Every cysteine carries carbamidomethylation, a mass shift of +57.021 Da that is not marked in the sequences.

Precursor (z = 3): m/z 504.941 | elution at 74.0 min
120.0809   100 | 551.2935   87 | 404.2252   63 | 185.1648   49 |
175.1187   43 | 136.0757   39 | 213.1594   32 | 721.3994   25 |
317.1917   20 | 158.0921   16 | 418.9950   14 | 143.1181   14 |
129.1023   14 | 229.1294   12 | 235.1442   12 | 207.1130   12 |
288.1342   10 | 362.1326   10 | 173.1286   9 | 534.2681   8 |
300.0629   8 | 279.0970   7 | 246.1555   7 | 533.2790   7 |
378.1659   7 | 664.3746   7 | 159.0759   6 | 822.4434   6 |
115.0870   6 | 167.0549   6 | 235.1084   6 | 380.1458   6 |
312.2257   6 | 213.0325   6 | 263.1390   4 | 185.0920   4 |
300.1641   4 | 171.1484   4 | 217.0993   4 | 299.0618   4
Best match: IVVYDTTGIFSAAR
How sure: 0.99
Next best: none found
Modifications: none | Molecular formula: C69H109N17O21 | Monoisotopic mass: 1511.7984 Da | Backbone bonds with an ion: 10 of 13 | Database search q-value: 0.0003 | Source protein: Sulfurtransferase (SAMN04488557_2105, A0A1I7NGG5) | Order not shown by the fragments: I1-V2, Y4-T6
Peak identities: 120.08 immonium F | 136.08 immonium Y | 158.09 y1-NH3 | 159.08 int. TG | 175.12 y1 | 185.16 a2 | 207.11 int. FS-CO | 213.16 b2 | 229.13 y2-NH3 | 235.11 int. FS | 235.14 int. VY-CO | 246.16 y2 | 263.14 int. VY | 279.10 int. YD | 300.16 y3-NH3 | 312.23 b3 | 317.19 y3 | 362.13 int. YDT-H2O | 378.17 int. VYD | 380.15 int. YDT | 404.23 y4 | 533.28 y5-H2O | 534.27 y5-NH3 | 551.29 y5 | 664.37 y6 | 721.40 y7 | 822.44 y8

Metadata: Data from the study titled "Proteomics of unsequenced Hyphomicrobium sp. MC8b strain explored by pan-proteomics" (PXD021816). The sample analysed here came from Hyphomicrobium sp. MC8b. The sample: strain: MC8b; material: cells; medium: mineral minimal medium; time: exponential phase; genome: PRJEB40967. Digest: trypsin. Mass spectrometer used: Q Exactive HF.